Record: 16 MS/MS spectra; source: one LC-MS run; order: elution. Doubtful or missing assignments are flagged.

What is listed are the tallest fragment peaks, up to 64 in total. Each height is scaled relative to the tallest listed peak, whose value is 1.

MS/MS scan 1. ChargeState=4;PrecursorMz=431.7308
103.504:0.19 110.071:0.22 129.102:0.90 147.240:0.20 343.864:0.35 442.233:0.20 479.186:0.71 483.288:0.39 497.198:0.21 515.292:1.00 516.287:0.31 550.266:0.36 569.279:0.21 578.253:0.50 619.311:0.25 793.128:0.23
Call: ETEHVVPGKKPVEM[Oxidation]K
Confidence: weak
Not ruled out: none found
What each peak is:
110.071: imm. H
129.102: y1-H2O
343.864: y9+++
479.186: b4-H2O
497.198: b4
515.292: y9++
578.253: b5-H2O
619.311: y5

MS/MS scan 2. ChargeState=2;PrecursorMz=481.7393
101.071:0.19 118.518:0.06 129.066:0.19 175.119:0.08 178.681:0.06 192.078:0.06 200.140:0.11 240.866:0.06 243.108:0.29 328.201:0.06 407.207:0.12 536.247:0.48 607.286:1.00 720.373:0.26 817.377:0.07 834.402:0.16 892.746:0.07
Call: GANLAEMTR
Confidence: very strong
Not ruled out: none found
Formula: C38H67N13O14S; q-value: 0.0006; Stretches of unproven order: G1-A2, M7-T8
What each peak is:
101.071: a2
129.066: b2
175.119: y1
243.108: b3
407.207: y3
536.247: y4
607.286: y5
720.373: y6

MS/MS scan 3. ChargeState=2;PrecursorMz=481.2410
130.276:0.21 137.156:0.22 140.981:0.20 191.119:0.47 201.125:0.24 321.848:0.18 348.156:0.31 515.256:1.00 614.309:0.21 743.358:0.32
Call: AFEVPEGGR
Confidence: strong
Not ruled out: none found
Formula: C42H64N12O14; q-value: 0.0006; Stretches of unproven order: A1-F2, P5-R9
What each peak is:
191.119: a2
348.156: b3
515.256: y5
743.358: y7

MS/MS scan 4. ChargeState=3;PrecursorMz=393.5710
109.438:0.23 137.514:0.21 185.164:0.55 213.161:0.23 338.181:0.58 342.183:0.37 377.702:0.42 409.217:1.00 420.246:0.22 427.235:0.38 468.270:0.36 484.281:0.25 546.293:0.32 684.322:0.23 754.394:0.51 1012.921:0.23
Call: VLLVAHGNSIR
Confidence: very strong
Not ruled out: none found
Formula: C52H91N17O14; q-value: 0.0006; Stretches of unproven order: V1-L2, G7-R11
What each peak is:
185.164: a2
213.161: b2
342.183: y6++
377.702: y7++
427.235: y8++
546.293: y5
754.394: y7

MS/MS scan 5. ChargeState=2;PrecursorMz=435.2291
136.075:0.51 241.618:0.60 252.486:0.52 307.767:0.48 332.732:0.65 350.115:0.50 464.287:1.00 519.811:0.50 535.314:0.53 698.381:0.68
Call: GNYAFGIK
Confidence: strong
Not ruled out: none found
Formula: C41H60N10O11; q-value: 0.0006; Stretches of unproven order: G1-N2, F5-K8
What each peak is:
136.075: imm. Y
464.287: y4
535.314: y5
698.381: y6

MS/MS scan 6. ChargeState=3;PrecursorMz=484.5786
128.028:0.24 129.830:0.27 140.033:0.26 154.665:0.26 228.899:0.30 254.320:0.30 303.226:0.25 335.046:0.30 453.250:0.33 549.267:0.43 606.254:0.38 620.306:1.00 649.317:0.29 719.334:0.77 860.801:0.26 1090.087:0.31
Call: M[Oxidation]NKSELIAAMAEK
Confidence: strong
Not ruled out: none found
Formula: C60H106N16O21S2; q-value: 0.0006; Stretches of unproven order: M1-E5, A9-K13
What each peak is:
549.267: y5
606.254: b5
620.306: y6
719.334: b6

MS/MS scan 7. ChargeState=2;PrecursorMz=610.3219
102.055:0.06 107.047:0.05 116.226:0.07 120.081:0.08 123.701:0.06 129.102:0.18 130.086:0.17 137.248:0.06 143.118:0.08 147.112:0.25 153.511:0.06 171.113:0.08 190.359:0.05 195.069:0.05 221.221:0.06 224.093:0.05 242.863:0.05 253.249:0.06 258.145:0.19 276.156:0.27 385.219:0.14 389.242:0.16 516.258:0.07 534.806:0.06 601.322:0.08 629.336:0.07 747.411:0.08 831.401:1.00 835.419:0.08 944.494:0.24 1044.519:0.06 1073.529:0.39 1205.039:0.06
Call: RIDMISDIEK
Confidence: very strong
Not ruled out: none found
Formula: C51H90N14O18S; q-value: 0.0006; Stretches of unproven order: R1-D3, S6-D7
What each peak is:
102.055: imm. E
129.102: y1-H2O
130.086: y1-NH3
147.112: y1
258.145: y2-H2O
276.156: y2
385.219: b3
389.242: y3
516.258: b4
601.322: parent-H2O++
629.336: b5
831.401: b7
835.419: y7
944.494: b8
1073.529: b9

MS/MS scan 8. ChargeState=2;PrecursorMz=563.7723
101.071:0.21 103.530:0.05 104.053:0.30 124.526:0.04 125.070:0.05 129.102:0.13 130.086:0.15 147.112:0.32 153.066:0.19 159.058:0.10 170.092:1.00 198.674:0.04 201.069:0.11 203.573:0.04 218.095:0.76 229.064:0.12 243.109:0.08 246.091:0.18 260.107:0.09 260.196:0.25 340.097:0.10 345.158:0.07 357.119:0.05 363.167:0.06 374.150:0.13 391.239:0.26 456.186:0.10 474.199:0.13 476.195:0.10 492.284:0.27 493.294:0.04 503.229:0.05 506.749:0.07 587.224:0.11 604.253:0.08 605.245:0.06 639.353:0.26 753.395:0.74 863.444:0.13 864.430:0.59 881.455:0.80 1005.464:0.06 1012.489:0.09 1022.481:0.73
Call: NMQNFTMLK
Confidence: very strong
Not ruled out: none found
Formula: C48H79N13O14S2; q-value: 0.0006; Stretches of unproven order: none
What each peak is:
101.071: imm. Q
104.053: imm. M
129.102: y1-H2O
130.086: y1-NH3
147.112: y1
218.095: a2
229.064: b2-NH3
243.109: QN internal
246.091: b2
260.107: MQ internal
260.196: y2
345.158: NFT-H2O internal
357.119: b3-NH3
363.167: NFT internal
374.150: b3
391.239: y3
492.284: y4
506.749: y8++
639.353: y5
753.395: y6
863.444: y7-H2O
864.430: y7-NH3
881.455: y7
1012.489: y8

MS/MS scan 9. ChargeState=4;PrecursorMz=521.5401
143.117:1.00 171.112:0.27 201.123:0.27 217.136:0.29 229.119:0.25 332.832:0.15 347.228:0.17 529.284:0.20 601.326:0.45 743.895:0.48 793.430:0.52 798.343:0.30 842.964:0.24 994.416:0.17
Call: AVEVVVDELKANSKPVETR
Confidence: strong
Not ruled out: none found
Formula: C90H155N25O31; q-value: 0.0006; Stretches of unproven order: A1-V2, E3-V4, D7-K14, P15-R19
What each peak is:
143.117: a2
171.112: b2
201.123: VE-CO internal
229.119: VE internal
529.284: y14+++
601.326: y5
743.895: y13++
793.430: y14++
842.964: y15++

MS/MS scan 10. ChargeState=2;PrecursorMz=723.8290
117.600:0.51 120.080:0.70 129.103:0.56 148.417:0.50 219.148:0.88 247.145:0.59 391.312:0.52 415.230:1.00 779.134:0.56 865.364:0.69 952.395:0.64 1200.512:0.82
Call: VFTFSEGDEPYR
Confidence: strong
Not ruled out: none found
Formula: C66H91N15O22; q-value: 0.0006; Stretches of unproven order: V1-F2, T3-F4, E6-R12
What each peak is:
120.080: imm. F
219.148: a2
247.145: b2
865.364: y7
952.395: y8
1200.512: y10

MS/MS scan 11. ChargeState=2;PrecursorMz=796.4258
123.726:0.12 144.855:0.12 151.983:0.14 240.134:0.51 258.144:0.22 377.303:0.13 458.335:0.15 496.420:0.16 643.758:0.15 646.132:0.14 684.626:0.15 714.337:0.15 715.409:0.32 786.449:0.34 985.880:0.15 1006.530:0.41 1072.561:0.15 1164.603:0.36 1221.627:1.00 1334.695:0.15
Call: ASVIGGTGYAGQELLR
Confidence: strong
Not ruled out: none found
Formula: C69H114N20O23; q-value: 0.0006; Stretches of unproven order: A1-V3, G6-T7, G8-Y9, G11-R16
What each peak is:
240.134: b3-H2O
258.144: b3
715.409: y6
786.449: y7
1006.530: y9
1164.603: y11
1221.627: y12
1334.695: y13

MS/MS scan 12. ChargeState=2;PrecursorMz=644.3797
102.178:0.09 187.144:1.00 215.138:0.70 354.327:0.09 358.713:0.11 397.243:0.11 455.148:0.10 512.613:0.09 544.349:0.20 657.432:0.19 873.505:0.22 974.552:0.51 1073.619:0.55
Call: TIVTSELGGIVAK
Confidence: strong
Not ruled out: none found
Formula: C57H102N14O19; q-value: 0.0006; Stretches of unproven order: T1-I2, S5-E6, G8-K13
What each peak is:
187.144: a2
215.138: b2
397.243: b4-H2O
544.349: y6
657.432: y7
873.505: y9
974.552: y10
1073.619: y11

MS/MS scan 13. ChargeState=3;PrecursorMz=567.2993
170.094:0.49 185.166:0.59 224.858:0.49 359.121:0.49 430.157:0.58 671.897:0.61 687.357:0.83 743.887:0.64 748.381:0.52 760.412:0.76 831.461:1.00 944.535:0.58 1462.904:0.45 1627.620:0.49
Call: GGVIDNEALADALKEGK
Confidence: strong
Not ruled out: none found
Formula: C72H122N20O27; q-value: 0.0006; Stretches of unproven order: G1-V3, D5-A8, D11-K17
What each peak is:
430.157: DNEA internal
687.357: y13++
743.887: y14++
760.412: y7
831.461: y8
944.535: y9

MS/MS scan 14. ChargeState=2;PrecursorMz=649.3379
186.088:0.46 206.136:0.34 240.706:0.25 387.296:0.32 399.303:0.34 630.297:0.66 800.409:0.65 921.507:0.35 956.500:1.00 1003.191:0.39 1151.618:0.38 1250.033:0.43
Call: NAGVGVGLPDWGR
Confidence: strong
Not ruled out: none found
Formula: C57H88N18O17; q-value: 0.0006; Stretches of unproven order: N1-A2, G3-V4, G5-V6, G7-L8, P9-R13
What each peak is:
186.088: b2
630.297: y5
800.409: y7
956.500: y9

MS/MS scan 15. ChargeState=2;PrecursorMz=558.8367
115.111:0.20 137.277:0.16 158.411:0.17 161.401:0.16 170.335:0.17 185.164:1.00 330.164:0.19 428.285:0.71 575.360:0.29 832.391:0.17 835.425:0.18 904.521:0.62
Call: VIDTLFPIAK
Confidence: strong
Not ruled out: none found
Formula: C54H89N11O14; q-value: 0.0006; Stretches of unproven order: V1-I2, D3-L5, P7-K10
What each peak is:
185.164: a2
330.164: IDT internal
428.285: y4
575.360: y5
904.521: y8

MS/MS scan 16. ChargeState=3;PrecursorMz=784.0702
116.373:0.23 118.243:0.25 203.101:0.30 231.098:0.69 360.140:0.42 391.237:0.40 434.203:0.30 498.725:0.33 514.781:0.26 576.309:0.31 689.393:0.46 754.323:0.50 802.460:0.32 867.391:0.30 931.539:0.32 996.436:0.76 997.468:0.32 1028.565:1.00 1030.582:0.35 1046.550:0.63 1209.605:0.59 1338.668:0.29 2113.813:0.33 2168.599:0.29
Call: HMEDQILEVQVPVQEVVETK
Confidence: weak
Not ruled out: none found
What each peak is:
434.203: b7++
498.725: b8++
514.781: y9++
754.323: b6
867.391: b7
996.436: b8
1028.565: y9

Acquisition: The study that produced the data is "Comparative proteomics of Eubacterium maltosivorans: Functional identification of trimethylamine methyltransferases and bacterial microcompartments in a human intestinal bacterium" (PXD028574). Source organism: Eubacterium maltosivorans. Cell pellets were sonicated, reduced (DTT), denatured (urea), alkylated (acrylamide), cleaned up by PAC on speedbeads, trypsin-digested overnight; peptides analysed by nanoLC-MS/MS on an Orbitrap Exploris 480. Conditions of this sample: material: cells; medium: basal medium with 2.5 g/L peptone and 2.5 g/L yeast extract; treatment: carnitine; dose: 20 mM; time: late exponential phase. The protease here was trypsin. For these measurements the instrument was Orbitrap Exploris 480 and fragmentation was done by HCD.